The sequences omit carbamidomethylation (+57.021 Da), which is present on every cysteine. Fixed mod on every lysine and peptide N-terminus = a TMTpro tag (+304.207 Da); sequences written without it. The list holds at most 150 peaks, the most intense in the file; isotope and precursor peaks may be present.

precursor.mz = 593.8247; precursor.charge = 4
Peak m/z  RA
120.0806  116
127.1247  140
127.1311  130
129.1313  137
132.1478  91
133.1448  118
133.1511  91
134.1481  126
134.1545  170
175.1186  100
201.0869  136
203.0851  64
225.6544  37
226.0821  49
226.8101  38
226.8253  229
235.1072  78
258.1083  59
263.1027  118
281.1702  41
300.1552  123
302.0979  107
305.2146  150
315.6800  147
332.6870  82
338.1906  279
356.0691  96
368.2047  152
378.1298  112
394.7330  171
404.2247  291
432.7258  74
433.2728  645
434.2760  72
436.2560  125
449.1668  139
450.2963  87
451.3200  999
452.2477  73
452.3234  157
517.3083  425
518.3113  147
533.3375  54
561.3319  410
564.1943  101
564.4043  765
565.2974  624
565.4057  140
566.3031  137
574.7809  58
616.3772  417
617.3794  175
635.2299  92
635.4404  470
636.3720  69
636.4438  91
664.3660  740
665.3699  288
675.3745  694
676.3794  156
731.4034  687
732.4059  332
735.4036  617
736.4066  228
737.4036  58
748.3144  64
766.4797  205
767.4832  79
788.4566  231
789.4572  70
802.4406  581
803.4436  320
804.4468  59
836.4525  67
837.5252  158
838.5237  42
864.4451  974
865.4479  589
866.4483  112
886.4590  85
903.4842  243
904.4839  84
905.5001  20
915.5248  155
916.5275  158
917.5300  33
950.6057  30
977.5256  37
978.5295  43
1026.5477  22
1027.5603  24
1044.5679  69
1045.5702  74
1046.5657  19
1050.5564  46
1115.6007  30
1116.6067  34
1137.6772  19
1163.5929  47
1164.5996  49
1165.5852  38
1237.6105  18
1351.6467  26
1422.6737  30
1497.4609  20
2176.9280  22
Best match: QQNIDFDADALAMALK, 99%
Modifications: only the fixed ones | Cleavages seen: 14 of 15 | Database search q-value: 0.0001 | Source protein: Peptidyl-prolyl cis-trans isomerase (fkpA, Q6MK44) | Protein positions: 47-62 | Organism: Bdellovibrio bacteriovorus
Peak identities: 451.3200 y1+, 564.4043 y2+, 635.4404 y3+, 766.4797 y4+, 837.5252 y5+, 950.6057 y6+, 735.4036 y11++, 433.2728 b1+, 561.3319 b2+, 675.3745 b3+, 788.4566 b4+, 903.4842 b5+, 1050.5564 b6+, 1165.5852 b7+, 1351.6467 b9+, 1422.6737 b10+, 886.4590 b5-NH3+, 533.3375 a2+, 258.1083 internal ADA, 300.1552 internal DAL, 302.0979 internal DAD, 378.1298 internal DFD, 449.1668 internal DFDA, 120.0806 Imm-F, 305.2146 whole tag, 127.1247 reporter ion, 127.1311 reporter ion, 129.1313 reporter ion, 132.1478 reporter ion, 133.1448 reporter ion, 133.1511 reporter ion, 134.1481 reporter ion, 134.1545 reporter ion, 434.2760 b1+ M+1, 452.3234 y1+ M+1, 565.4057 y2+ M+1, 636.4438 y3+ M+1, 676.3794 b3+ M+1, 767.4832 y4+ M+1, 789.4572 b4+ M+1, 838.5237 y5+ M+1, 904.4839 b5+ M+1

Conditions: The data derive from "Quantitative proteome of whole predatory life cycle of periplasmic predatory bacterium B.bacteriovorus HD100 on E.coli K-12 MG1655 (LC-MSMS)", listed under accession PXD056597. Sample source (organism): Bdellovibrio bacteriovorus HD100. Experimental condition: strain: HD100 and K-12 MG1655; material: cell pellet; genotype: wild type; medium: Ca/HEPES buffer. The enzyme used for digestion was trypsin. Mass spectrometer used: Orbitrap Fusion Lumos.